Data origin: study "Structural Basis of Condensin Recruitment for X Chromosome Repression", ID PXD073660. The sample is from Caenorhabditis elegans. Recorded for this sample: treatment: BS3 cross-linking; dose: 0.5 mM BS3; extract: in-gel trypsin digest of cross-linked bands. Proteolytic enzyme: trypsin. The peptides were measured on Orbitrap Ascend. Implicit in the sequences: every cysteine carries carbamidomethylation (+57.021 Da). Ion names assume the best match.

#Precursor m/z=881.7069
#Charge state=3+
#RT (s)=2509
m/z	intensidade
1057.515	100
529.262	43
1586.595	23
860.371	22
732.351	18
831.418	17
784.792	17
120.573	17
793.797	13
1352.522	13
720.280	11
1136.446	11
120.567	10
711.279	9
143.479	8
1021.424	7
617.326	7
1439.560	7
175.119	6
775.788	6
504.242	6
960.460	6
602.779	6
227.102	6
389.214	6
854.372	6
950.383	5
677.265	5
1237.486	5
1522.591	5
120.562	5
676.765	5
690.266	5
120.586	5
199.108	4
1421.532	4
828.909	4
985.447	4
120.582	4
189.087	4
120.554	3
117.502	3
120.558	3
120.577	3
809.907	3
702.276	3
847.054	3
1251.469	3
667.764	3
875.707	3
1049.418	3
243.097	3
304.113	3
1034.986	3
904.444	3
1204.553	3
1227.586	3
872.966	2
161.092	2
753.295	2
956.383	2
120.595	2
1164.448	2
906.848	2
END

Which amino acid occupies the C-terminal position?
Residue: arginine (R).

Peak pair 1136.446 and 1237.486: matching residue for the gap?
Gap: 101.040 | Match: threonine (T) | Residue mass: 101.048

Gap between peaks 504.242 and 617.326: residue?
Subtraction gives 113.084, which matches the residue mass of leucine or isoleucine (L/I) (113.084).

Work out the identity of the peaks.
- 175.119: y1
- 389.214: y3
- 504.242: y4
- 617.326: y5
- 732.351: y6
- 831.418: y7
- 960.460: y8
- 1057.515: y9
- 529.262: y9++
- 1204.553: y10
- 602.779: y10++
- 189.087: b2
- 304.113: b3
- 690.266: b6
- 950.383: b8
- 1021.424: b9
- 1136.446: b10
- 1237.486: b11
- 1352.522: b12
- 676.765: b12++
- 1439.560: b13
- 720.280: b13++
- 1586.595: b14
- 793.797: b14++
- 906.848: b16++
- 956.383: b17++
- 1227.586: y11-CH4SO
- 667.764: b12-H2O++
- 1421.532: b13-H2O
- 711.279: b13-H2O++
- 1522.591: b14-CH4SO
- 784.792: b14-H2O++
- 161.092: a2
- 860.371: prec-CH4SO+++
- 875.707: prec-H2O+++
- 199.108: internal PE-CO
- 227.102: internal PE
- 677.265: b12++ iso1

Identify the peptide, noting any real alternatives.
TSDDDRPYADTDSM[+15.9949]PEVDLDVDR (confidence 99%)

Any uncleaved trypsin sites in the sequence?
No missed cleavages.

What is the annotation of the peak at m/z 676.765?
For m/z 676.765, the assignment is b12++: the first 12 residues (TSDDDRPYADTD), charge 2+.

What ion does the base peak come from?
It is y9 at m/z 1057.515: the last 9 residues (PEVDLDVDR), charge 1+.